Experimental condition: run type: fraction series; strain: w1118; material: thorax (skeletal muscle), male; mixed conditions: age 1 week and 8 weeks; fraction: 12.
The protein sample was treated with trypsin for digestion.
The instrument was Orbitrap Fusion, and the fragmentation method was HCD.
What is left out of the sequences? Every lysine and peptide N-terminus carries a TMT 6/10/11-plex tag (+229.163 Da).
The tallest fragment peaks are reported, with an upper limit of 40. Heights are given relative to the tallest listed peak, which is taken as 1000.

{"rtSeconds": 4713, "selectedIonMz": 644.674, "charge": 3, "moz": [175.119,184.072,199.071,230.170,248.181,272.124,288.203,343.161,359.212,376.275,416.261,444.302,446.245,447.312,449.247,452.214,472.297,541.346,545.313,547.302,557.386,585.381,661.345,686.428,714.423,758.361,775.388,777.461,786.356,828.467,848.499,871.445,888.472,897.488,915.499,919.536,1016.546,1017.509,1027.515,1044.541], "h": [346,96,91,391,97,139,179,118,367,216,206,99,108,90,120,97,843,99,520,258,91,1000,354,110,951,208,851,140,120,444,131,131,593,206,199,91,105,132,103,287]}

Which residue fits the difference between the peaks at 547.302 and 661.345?
Taking the difference yields 114.043, in agreement with asparagine (N), residue mass 114.043.

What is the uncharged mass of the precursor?
That works out to 1931.000 Da: (m/z − 1.00728) × 3.

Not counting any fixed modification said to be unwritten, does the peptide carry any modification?
No, none to report.

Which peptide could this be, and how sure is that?
ELLENSELNNMQLR - almost certain

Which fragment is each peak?
175.12 is y1, 230.17 is cleaved tag, 288.20 is y2, 359.21 is b1, 416.26 is y3, 444.30 is a2, 472.30 is b2, 547.30 is y4, 557.39 is a3, 585.38 is b3, 661.35 is y5, 686.43 is a4, 714.42 is b4, 758.36 is y6-17, 775.39 is y6, 828.47 is b5, 871.45 is y7-17, 888.47 is y7, 897.49 is b6-18, 915.50 is b6, 1016.55 is a7, 1017.51 is y8, 1027.52 is b7-17, 1044.54 is b7